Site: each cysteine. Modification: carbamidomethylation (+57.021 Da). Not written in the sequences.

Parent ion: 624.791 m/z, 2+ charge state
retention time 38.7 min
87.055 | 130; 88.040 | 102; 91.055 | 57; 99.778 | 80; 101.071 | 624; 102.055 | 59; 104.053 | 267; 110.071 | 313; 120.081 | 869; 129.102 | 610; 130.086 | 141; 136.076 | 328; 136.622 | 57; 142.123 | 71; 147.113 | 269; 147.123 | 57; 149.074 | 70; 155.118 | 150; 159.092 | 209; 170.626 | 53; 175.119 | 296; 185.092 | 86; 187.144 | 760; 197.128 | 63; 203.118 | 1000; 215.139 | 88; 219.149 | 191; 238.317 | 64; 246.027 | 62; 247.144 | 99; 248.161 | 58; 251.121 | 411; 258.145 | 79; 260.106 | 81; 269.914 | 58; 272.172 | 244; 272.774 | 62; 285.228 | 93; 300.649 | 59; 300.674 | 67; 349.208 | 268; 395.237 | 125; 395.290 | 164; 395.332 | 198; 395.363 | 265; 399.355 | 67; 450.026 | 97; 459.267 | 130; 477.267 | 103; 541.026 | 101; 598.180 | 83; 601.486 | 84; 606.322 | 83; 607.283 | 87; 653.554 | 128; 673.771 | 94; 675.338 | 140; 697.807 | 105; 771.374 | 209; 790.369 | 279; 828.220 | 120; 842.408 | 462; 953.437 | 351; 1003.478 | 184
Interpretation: FMQAYMQTTK
Match confidence: very strong
Share of listed intensity explained: 40% | Bond coverage: 6 of 9 | From protein: Mitochondrial import inner membrane translocase subunit (G4V5G1) | Location: 61-70
Explained peaks: y_1 = 147.113 | y_2 = 248.161 | y_3 = 349.208 | y_4 = 477.267 | y_6 = 771.374 | y_7 = 842.408 | y_1-H2O = 129.102 | y_1-NH3 = 130.086 | y_8-NH3 = 953.437 | a_2 = 251.121 | Imm-Q = 101.071 | Imm-M = 104.053 | Imm-F = 120.081 | Imm-Y = 136.076

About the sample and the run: The analysed material came from Schistosoma mansoni. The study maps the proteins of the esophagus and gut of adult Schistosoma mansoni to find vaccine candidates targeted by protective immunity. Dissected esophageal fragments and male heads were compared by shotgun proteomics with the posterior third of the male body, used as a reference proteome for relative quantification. The sample: material: esophageal fragment; time: adult, 45 days after mouse infection. Digest: trypsin.